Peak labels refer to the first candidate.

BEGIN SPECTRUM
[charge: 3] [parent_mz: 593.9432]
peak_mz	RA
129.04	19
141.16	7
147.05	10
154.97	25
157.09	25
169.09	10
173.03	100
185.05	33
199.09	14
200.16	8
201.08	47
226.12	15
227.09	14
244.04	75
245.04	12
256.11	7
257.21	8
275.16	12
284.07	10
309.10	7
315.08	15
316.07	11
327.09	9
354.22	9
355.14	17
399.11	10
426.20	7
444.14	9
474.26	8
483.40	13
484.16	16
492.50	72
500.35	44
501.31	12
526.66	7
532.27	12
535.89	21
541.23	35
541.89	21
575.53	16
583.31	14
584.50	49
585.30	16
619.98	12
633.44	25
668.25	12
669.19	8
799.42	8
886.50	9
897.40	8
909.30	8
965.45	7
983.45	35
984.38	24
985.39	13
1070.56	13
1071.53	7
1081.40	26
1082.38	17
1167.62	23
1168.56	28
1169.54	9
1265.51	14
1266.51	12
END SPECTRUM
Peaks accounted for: 147.05: y1 | 275.16: y2 | 500.35: y4 | 897.40: y7 | 541.23: y9 2+ | 1168.56: y10 | 1265.51: y11 | 633.44: y11 2+ | 201.08: b2 | 444.14: b5 | 399.11: b9 2+ | 257.21: y2-H2O | 583.31: y5-H3PO4 | 799.42: y7-H3PO4 | 886.50: y8-H3PO4 | 532.27: y9-H2O 2+ | 1070.56: y10-H3PO4 | 535.89: y10-H3PO4 2+ | 1167.62: y11-H3PO4 | 619.98: y12-H3PO4 2+ | 355.14: b4-H2O | 426.20: b5-H2O | 173.03: a2 | 492.50: y9-H3PO4 2+ or y8 2+ | 584.50: y11-H3PO4 2+ or y10 2+ | 1081.40: b12-H2O or y9 | 501.31: y4 M+1 | 1071.53: y10-H3PO4 M+1 | 1169.54: y10 M+1 | 1266.51: y11 M+1
Interpretation: AEDGAAPSPSSET[Phospho]PKKK (confidence 0.95)
Molecular formula: C71H119N20O31P
Mass error: -0.6 ppm
Explained intensity: 55%
Cleavages seen: 10 of 16
From protein: Myristoylated alanine-rich C-kinase substrate (Marcks, P30009)

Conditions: Sample source (organism): Rattus norvegicus. Recorded for this sample: strain: Sprague Dawley; material: ventral tegmental area tissue; extract: RIPA lysate, SDS-PAGE in-gel trypsin digest. The mass spectrometer was Orbitrap Fusion Lumos. Fragment masses are of low resolution, good to about 0.5 m/z.